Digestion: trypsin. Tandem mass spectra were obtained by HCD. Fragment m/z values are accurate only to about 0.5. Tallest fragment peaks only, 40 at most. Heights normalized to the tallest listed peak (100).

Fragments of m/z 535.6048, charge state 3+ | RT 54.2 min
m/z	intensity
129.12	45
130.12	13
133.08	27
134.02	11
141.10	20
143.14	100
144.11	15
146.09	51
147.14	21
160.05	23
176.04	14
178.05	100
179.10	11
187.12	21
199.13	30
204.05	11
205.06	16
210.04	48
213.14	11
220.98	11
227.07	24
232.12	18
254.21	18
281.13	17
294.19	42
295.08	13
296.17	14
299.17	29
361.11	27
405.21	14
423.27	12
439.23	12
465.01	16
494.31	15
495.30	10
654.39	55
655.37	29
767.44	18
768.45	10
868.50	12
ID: (cam)-LKPEPDTLC(cam)AEFK
Reliability: more likely than not
Other candidates: none
Peak assignments:
y1-H2O: 129.12
a1: 143.14
y1: 147.14
b3²⁺: 199.13
y2: 294.19
b2: 299.17
y3-H2O: 405.21
y3: 423.27
y4: 494.31
y5: 654.39
y5+i: 655.37
y6: 767.44
y6+i: 768.45
y7: 868.50